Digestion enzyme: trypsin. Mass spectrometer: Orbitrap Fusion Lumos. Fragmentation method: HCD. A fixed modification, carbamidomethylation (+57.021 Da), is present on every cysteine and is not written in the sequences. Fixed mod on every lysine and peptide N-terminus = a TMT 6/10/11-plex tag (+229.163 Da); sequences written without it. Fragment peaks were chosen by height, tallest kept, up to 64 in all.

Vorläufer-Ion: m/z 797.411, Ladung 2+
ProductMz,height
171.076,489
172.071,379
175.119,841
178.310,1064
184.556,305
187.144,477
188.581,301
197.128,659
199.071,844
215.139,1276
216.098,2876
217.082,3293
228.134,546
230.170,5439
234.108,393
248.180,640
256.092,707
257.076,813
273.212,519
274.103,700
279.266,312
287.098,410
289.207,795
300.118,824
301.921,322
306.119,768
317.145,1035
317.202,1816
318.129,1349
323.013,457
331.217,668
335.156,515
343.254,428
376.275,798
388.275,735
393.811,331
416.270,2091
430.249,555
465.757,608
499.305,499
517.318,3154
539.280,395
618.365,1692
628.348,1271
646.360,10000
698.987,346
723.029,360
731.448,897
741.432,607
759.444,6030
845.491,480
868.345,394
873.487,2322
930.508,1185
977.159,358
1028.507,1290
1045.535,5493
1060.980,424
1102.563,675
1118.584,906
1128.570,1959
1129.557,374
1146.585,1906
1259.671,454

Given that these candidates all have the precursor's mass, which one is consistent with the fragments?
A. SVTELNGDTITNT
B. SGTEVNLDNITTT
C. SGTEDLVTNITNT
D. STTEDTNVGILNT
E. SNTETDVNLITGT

A, namely SVTELNGDTITNT. b and y ion matches: 12 for A, 3 for B, 5 for C, 2 for D and 1 for E.

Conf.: 99%
Ions assigned: 172.071 -> internal NG, 187.144 -> internal TI-CO, 197.128 -> internal TI-H2O, 215.139 -> internal TI, 216.098 -> y2-H2O, 217.082 -> y2-NH3, 228.134 -> internal LN, 230.170 -> intact tag, 234.108 -> y2, 256.092 -> internal GDT-H2O, 274.103 -> internal GDT, 287.098 -> internal NGD, 289.207 -> a1, 317.145 -> y3-H2O, 317.202 -> b1, 318.129 -> y3-NH3, 335.156 -> y3, 388.275 -> a2, 416.270 -> b2, 499.305 -> b3-H2O, 517.318 -> b3, 618.365 -> a4, 628.348 -> b4-H2O, 646.360 -> b4, 731.448 -> a5, 741.432 -> b5-H2O, 759.444 -> b5, 845.491 -> a6, 873.487 -> b6, 930.508 -> b7, 1028.507 -> b8-NH3, 1045.535 -> b8, 1118.584 -> a9, 1128.570 -> b9-H2O, 1129.557 -> b9-NH3, 1146.585 -> b9, 1259.671 -> b10